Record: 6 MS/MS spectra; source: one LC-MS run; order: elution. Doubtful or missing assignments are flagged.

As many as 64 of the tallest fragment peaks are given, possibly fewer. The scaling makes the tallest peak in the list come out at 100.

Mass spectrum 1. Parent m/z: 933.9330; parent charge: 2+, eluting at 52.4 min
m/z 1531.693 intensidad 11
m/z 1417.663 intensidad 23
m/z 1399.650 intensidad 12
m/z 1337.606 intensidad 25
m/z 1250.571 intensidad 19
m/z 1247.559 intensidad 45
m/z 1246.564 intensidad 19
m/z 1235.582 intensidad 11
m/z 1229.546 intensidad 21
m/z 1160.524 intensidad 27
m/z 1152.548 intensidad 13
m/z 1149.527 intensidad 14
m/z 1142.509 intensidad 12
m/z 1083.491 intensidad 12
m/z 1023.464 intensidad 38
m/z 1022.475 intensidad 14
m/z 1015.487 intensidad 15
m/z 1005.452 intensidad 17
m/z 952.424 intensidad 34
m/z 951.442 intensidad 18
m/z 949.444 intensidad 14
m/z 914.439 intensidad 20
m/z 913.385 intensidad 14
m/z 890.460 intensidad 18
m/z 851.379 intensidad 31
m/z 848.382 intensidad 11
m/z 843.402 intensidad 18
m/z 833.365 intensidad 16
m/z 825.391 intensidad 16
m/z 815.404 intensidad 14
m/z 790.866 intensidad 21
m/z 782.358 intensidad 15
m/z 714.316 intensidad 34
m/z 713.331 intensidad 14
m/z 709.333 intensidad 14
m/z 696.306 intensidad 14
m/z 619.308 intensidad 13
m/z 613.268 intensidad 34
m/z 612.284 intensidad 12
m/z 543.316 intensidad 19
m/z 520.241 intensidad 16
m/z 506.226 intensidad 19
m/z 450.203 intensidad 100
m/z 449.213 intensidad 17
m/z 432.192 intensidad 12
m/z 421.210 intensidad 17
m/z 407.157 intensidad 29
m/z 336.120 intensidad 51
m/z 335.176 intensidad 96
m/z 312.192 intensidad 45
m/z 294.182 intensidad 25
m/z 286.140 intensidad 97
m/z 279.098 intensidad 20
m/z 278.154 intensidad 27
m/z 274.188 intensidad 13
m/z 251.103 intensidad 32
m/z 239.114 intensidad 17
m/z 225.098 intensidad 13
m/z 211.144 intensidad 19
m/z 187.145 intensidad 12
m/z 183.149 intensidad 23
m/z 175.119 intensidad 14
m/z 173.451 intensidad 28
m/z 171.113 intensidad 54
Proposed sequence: AVDYGLSHATHTYN(deam)GMK as its M+1 isotope
P(correct): 0.90
Modifications: deamidation on N14
Calculated mass: 1864.8414 Da
Ion assignments: 171.113 b2 | 225.098 int. SH | 239.114 int. TH | 251.103 int. DY-28 | 278.154 y2 | 279.098 int. DY | 286.140 b3 | 335.176 y3 | 336.120 int. DYG | 421.210 int. YGLS | 432.192 y4-18 | 450.203 y4 | 506.226 b5 | 613.268 y5 | 619.308 b6 | 696.306 y6-18 | 709.333 y13^2 | 714.316 y6 | 782.358 y14-17^2 | 790.866 y14^2 | 815.404 a8 | 825.391 b8-18 | 833.365 y7-18 | 843.402 b8 | 848.382 y15^2 | 851.379 y7 | 914.439 b9 | 952.424 y8 | 1005.452 y9-18 | 1015.487 b10 | 1023.464 y9 | 1142.509 y10-18 | 1152.548 b11 | 1160.524 y10 | 1229.546 y11-18 | 1235.582 b12-18 | 1247.559 y11 | 1399.650 y13-18 | 1417.663 y13 | 1531.693 b14

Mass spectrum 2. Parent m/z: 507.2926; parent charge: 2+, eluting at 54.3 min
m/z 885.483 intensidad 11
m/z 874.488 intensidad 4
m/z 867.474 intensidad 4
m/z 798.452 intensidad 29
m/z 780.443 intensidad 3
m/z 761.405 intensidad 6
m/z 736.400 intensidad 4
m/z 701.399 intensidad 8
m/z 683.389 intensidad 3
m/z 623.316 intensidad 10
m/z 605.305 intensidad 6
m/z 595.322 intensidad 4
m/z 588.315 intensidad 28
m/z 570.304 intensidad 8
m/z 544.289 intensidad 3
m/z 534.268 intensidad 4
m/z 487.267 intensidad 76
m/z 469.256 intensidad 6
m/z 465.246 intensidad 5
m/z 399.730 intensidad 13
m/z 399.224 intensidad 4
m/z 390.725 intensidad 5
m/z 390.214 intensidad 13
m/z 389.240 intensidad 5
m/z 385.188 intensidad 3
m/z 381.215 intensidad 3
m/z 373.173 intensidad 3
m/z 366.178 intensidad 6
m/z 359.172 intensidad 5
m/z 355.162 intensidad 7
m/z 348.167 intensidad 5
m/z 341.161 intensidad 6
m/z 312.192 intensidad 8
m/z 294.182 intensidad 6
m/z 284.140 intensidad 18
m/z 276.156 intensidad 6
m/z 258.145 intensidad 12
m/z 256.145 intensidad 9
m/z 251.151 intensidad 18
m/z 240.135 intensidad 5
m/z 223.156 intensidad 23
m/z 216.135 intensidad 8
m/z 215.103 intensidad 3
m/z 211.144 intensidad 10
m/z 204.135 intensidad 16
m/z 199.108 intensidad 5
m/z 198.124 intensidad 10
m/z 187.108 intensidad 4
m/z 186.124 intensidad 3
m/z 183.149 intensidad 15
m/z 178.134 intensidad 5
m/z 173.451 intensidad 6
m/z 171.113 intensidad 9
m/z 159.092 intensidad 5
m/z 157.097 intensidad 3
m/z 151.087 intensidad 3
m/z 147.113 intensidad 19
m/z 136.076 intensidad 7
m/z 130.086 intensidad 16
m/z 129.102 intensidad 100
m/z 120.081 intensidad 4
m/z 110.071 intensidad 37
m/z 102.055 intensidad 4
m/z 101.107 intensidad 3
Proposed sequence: KSPLTPWGK
P(correct): 0.99
Modifications: none
Calculated mass: 1012.5706 Da
Precursor mass error: +0.1 ppm
Ion assignments: 101.107 a1 | 129.102 y1-18 | 130.086 y1-17 | 147.113 y1 | 159.092 immonium W | 183.149 int. PL-28 | 186.124 y2-18 | 187.108 y2-17 | 198.124 b2-18 | 199.108 b2-17 | 204.135 y2 | 211.144 int. PL | 216.135 b2 | 256.145 int. PW-28 | 284.140 int. PW | 294.182 int. PLT-18 | 312.192 int. PLT | 341.161 int. PWG | 385.188 int. TPW | 390.214 y3 | 390.725 y7-18^2 | 399.224 int. SPLT | 399.730 y7^2 | 469.256 y4-18 | 487.267 y4 | 570.304 y5-18 | 588.315 y5 | 595.322 int. PLTPW | 683.389 y6-18 | 701.399 y6 | 780.443 y7-18 | 798.452 y7 | 867.474 b8 | 885.483 y8

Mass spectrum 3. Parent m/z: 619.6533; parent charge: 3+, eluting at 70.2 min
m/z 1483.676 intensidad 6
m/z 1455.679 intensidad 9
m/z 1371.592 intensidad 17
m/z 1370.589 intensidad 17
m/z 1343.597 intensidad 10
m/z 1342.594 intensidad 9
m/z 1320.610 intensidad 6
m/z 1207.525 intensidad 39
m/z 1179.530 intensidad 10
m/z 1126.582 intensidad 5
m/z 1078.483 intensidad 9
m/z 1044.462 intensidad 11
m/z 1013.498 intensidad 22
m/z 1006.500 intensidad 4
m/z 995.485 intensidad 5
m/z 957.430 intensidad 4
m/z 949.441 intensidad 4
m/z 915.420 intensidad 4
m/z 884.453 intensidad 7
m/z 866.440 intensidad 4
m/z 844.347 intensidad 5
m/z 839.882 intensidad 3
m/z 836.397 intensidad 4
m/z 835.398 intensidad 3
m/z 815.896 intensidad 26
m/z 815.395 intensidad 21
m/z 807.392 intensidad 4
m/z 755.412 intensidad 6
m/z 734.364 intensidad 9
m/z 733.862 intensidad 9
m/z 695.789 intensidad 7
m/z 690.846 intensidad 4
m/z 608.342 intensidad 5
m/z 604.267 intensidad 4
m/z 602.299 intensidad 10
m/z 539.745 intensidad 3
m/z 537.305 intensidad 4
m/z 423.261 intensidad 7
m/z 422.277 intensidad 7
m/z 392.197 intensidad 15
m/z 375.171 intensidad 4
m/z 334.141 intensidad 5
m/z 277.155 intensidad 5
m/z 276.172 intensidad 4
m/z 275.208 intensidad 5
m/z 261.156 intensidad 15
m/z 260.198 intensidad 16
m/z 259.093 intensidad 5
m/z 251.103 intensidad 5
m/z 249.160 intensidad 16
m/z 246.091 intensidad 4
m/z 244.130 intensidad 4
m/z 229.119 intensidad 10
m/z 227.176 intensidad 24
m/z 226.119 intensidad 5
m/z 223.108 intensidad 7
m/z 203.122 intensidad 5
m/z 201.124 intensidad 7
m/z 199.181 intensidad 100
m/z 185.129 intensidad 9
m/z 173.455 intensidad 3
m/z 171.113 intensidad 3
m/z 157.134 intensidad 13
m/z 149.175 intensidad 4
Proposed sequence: LIYSLGREENEEYIK as its M+1 isotope
P(correct): 0.60
Other contenders: other, probability 0.40
Ion assignments: 199.181 a2 | 227.176 b2 | 260.198 y2 | 423.261 y3 | 733.862 y12^2 | 734.364 y12^2+i | 815.395 y13^2 | 815.896 y13^2+i

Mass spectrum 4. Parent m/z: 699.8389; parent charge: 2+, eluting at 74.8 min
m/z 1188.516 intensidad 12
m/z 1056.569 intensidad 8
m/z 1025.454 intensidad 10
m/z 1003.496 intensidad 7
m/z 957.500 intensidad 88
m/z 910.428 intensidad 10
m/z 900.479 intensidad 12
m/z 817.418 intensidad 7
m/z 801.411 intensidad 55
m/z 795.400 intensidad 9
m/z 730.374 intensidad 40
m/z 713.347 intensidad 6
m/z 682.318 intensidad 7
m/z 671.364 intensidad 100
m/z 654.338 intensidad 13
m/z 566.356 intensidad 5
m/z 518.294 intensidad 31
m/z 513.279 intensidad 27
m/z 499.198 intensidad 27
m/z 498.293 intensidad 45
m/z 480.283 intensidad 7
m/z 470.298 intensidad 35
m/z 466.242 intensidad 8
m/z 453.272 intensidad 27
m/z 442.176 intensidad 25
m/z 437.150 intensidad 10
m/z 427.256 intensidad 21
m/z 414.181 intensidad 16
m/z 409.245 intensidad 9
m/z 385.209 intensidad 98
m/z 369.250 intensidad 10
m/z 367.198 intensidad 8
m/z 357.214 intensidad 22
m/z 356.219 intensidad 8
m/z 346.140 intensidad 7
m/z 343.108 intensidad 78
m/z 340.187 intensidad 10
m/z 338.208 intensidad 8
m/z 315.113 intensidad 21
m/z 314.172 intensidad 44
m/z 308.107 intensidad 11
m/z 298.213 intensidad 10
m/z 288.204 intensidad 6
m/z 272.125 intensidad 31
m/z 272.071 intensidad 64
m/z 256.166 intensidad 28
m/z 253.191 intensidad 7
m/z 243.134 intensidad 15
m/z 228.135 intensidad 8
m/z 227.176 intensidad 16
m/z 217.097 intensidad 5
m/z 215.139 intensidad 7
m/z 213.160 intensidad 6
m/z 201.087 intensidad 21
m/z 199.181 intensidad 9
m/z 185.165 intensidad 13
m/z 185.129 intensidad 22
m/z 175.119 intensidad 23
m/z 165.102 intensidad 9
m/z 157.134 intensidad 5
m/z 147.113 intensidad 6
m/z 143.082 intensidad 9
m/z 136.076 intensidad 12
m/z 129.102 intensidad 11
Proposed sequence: C(pyrocam)GAAVGVAPDTIER
P(correct): 0.70
Other contenders: other, probability 0.30
Ion assignments: 175.119 y1 | 228.135 int. AVG | 256.166 int. VGV | 272.071 b3 | 315.113 a4 | 343.108 b4 | 414.181 a5 | 442.176 b5 | 499.198 b6 | 518.294 y4 | 713.347 y6-17 | 730.374 y6 | 801.411 y7 | 900.479 y8 | 957.500 y9 | 1056.569 y10

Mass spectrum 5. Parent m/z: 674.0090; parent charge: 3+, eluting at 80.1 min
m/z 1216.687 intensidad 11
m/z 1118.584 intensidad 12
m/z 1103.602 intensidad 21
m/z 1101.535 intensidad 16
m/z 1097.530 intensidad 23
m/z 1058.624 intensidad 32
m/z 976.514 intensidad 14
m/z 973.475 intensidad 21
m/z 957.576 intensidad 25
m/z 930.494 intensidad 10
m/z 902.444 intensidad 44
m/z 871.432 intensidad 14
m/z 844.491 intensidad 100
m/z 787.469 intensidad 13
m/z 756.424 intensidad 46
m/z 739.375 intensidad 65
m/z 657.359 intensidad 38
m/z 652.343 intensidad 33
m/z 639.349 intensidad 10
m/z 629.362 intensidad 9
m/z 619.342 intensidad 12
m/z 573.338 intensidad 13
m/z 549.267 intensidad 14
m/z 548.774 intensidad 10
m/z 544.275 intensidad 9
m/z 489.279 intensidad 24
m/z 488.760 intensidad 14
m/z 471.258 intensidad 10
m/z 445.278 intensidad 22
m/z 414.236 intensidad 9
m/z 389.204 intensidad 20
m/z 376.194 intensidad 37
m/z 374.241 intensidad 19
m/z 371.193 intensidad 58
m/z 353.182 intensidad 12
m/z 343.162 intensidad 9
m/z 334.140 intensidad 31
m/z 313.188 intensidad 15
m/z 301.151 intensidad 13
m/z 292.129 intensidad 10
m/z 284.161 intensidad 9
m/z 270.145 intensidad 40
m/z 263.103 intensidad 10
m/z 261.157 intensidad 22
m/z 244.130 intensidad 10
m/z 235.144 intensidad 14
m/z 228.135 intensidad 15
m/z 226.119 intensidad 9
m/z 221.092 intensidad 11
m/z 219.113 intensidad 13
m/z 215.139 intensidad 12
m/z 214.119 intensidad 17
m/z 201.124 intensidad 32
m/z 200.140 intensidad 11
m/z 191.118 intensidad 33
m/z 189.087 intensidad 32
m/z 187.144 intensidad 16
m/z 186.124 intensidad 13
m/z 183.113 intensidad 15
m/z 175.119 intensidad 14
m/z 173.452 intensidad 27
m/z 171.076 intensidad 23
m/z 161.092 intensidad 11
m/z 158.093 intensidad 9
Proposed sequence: AEGK(me)GSIVYGAAYSYLGSGR
P(correct): 0.80
Other contenders: AE(me)GKGSIVYGAAYSYLGSGR, probability 0.10
Localization is not certain.
Ion assignments under the best match: 158.093 y1-17 | 175.119 y1 | 292.129 int. YGA | 376.194 y4 | 488.760 b10^2 | 489.279 y5 | 544.275 b6 | 629.362 a7 | 639.349 b7-18 | 652.343 y6 | 657.359 b7 | 739.375 y7 | 756.424 b8 | 902.444 y8 | 973.475 y9 | 976.514 b10 | 1101.535 y11 | 1118.584 b12

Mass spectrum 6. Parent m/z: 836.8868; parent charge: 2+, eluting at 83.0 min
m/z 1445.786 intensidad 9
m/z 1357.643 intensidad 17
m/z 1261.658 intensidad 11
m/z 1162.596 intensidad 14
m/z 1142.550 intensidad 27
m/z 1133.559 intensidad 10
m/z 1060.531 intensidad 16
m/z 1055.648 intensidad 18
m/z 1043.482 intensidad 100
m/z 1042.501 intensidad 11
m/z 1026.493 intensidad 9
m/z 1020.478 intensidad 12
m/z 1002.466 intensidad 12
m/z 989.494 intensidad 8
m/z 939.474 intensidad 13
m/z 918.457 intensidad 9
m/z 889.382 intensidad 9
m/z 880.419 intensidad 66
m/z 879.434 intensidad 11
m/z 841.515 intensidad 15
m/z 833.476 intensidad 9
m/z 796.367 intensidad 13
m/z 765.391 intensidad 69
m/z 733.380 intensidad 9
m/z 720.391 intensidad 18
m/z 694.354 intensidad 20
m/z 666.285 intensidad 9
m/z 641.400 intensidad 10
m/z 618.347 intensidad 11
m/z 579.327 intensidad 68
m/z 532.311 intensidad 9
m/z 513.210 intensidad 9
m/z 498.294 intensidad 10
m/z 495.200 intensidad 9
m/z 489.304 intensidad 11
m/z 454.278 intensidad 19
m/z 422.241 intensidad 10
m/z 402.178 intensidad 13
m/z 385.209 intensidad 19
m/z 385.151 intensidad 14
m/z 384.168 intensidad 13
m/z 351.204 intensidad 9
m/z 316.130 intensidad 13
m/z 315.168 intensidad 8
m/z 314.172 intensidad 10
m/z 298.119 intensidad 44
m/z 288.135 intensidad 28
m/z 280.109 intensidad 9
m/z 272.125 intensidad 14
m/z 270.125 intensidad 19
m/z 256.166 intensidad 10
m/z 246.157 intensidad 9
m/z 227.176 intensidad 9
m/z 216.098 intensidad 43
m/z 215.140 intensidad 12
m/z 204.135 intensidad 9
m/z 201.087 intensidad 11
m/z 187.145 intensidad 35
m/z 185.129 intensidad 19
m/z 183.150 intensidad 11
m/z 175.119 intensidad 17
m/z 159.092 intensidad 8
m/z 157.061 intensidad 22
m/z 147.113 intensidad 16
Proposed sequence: EWSQVYN(deam)ADFSVAR
P(correct): 0.99
Modifications: deamidation on N7
Calculated mass: 1671.7529 Da
Precursor mass error: +3.7 ppm
Ion assignments: 159.092 immonium W | 175.119 y1 | 216.098 int. SQ | 246.157 y2 | 288.135 a2 | 298.119 b2-18 | 315.168 int. SQV | 316.130 b2 | 384.168 int. WSQ-18 | 385.151 b3-18 | 402.178 int. WSQ | 513.210 b4-18 | 579.327 y5 | 694.354 y6 | 765.391 y7 | 880.419 y8 | 1043.482 y9 | 1142.550 y10 | 1357.643 y12

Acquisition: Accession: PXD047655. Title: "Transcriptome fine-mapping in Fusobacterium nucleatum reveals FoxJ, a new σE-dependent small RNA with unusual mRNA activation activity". Sampled organism(s): Fusobacterium nucleatum subsp. nucleatum ATCC 23726. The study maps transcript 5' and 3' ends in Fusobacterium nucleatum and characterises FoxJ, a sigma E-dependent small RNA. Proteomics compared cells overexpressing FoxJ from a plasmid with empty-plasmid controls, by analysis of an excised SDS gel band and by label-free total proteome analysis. Recorded for this sample: strain: ATCC 23726; material: cells; genome: NZ_CP028109.1. The peptides come from proteins digested with trypsin. Instrument and fragmentation method: Orbitrap Fusion, HCD.